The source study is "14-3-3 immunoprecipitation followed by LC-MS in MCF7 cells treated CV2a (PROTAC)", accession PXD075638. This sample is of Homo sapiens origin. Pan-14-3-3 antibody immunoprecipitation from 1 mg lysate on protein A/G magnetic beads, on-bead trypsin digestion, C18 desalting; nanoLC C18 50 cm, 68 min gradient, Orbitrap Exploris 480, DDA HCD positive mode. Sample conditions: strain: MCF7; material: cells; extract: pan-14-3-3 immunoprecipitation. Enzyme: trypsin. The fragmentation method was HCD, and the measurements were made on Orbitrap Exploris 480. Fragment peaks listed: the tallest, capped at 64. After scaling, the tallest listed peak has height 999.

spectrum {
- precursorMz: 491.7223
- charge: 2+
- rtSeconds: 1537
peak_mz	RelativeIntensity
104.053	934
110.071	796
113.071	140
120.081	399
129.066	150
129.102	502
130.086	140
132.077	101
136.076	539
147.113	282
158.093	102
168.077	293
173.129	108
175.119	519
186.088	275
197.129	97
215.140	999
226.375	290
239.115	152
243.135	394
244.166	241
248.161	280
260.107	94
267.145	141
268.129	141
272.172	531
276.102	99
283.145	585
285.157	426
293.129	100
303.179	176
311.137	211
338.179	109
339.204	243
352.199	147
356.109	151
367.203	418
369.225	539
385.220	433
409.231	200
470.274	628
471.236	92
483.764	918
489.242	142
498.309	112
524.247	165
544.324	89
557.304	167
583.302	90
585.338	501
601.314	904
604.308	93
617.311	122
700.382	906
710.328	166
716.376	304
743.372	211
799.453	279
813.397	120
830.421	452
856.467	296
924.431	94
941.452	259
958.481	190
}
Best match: [-17.0265]-QEDAFHPR 0.90
Modifications: cyclisation to pyroglutamate on the N-terminus
Elemental formula: C43H59N13O14
Precursor error: -0.4 ppm
Explained intensity: 14%
Protein: Partitioning defective 3 homolog (PARD3, Q8TEW0)
Position in protein: 547-554
Species: Homo sapiens
Measured neutral mass: 981.430 Da
Fragment assignments: 110.071 -> H immonium, 272.172 -> y2, 175.119 -> y1, 120.081 -> F immonium, 409.231 -> y3, 356.109 -> b3, 158.093 -> y1-NH3
Probably mixed in: LESGMQNMSIHTK (3+, m/z 492.57): 147.113 -> y1, 243.135 -> b2, 248.161 -> y2, 385.220 -> y3, 585.338 -> y5, 716.376 -> y6, 830.421 -> y7, 958.481 -> y8